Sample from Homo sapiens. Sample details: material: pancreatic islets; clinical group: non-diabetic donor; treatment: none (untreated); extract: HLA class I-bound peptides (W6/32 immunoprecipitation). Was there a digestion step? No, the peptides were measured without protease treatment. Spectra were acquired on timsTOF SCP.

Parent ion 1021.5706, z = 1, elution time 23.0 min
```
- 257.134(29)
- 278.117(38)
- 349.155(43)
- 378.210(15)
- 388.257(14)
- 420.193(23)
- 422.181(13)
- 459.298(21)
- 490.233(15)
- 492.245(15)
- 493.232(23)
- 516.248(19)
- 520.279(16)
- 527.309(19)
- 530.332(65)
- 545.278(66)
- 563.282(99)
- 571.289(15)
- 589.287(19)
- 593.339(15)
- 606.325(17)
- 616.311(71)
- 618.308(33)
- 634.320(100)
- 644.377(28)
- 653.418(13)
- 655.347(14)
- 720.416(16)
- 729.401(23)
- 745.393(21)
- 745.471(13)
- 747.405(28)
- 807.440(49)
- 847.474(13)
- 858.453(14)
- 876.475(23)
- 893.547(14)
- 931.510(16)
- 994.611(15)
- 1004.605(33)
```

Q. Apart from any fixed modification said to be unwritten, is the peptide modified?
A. No modifications to list.

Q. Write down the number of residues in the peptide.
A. A total of 9 residues.

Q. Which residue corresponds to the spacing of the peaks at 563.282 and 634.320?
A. The gap equals 71.038 and corresponds to alanine (A), which has a residue mass of 71.037.

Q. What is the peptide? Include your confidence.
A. TIYNAAIQK [99%]

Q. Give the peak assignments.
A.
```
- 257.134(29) [?]
- 278.117(38) [YN internal]
- 349.155(43) [YNA internal]
- 378.210(15) [b(3)]
- 388.257(14) [y(3)]
- 420.193(23) [YNAA internal]
- 422.181(13) [?]
- 459.298(21) [y(4)]
- 490.233(15) [?]
- 492.245(15) [b(4)]
- 493.232(23) [?]
- 516.248(19) [?]
- 520.279(16) [?]
- 527.309(19) [?]
- 530.332(65) [y(5)]
- 545.278(66) [b(5)-H2O]
- 563.282(99) [b(5)]
- 571.289(15) [?]
- 589.287(19) [?]
- 593.339(15) [?]
- 606.325(17) [a(6)]
- 616.311(71) [b(6)-H2O]
- 618.308(33) [?]
- 634.320(100) [b(6)]
- 644.377(28) [y(6)]
- 653.418(13) [?]
- 655.347(14) [?]
- 720.416(16) [?]
- 729.401(23) [b(7)-H2O]
- 745.393(21) [?]
- 745.471(13) [?]
- 747.405(28) [b(7)]
- 807.440(49) [y(7)]
- 847.474(13) [?]
- 858.453(14) [b(8)-NH3]
- 876.475(23) [?]
- 893.547(14) [?]
- 931.510(16) [?]
- 994.611(15) [?]
- 1004.605(33) [?]
```

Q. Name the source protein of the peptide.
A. Protein arginine N-methyltransferase 9 (PRMT9, Q6P2P2), residues 164 to 172.

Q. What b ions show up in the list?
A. b3, b4, b5, b6 and b7.

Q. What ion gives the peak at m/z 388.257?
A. m/z 388.257, ion y(3), the last 3 residues (IQK), charge 1+.